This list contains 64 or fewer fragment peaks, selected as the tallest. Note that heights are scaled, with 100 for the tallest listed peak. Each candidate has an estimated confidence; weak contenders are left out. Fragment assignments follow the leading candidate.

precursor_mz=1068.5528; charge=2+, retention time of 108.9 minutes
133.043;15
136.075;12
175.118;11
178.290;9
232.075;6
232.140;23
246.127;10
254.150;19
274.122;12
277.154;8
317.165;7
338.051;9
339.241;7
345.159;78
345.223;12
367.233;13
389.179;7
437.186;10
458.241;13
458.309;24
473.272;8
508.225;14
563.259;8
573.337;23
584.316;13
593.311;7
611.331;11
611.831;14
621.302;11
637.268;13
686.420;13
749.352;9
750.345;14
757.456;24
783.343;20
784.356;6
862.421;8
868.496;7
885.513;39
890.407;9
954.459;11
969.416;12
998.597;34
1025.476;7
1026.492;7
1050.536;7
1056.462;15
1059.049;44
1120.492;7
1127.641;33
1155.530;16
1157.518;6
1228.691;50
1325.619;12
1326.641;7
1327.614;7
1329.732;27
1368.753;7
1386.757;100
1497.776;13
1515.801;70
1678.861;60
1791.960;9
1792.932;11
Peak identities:
mz,ion
175.12,y1 +R
232.14,y2 +G
345.22,y3 +L
458.31,y4 +L
573.34,y5 +D
686.42,y6 +L
757.46,y7 +A
885.51,y8 +Q
998.60,y9 +I
1127.64,y10 +E
1228.69,y11 +T
1329.73,y12 +T
1386.76,y13 +G
1515.80,y14 +E
1678.86,y15 +Y
1791.96,y16 +L
345.16,b3 +IAC[Carbamidomethyl]
458.24,b4 +L
621.30,b5 +Y
750.35,b6 +E
868.50,y8-NH3
1368.75,y13-H2O
1497.78,y14-H2O
890.41,b8-H2O
1120.49,b10-H2O
317.17,a3
593.31,a5
232.08,internal AC[Carbamidomethyl]
246.13,internal C[Carbamidomethyl]L-CO
274.12,internal C[Carbamidomethyl]L
277.15,internal LY
437.19,internal C[Carbamidomethyl]LY
508.23,internal AC[Carbamidomethyl]LY
133.04,imm C(cam)
136.08,imm Y
Peptide candidates: {"IAC[Carbamidomethyl]LYEGTTEIQALDLLGR": "almost certain"}
Elemental formula: C93H154N24O31S
Monoisotopic mass: 2135.0933 Da
Precursor error: -1.0 ppm
Matched intensity: 71%
Observed mass: 2135.091 Da
Residues the ladder does not order: I1-C3

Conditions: Digestion protease: trypsin. Run on LTQ Orbitrap, fragmented with HCD.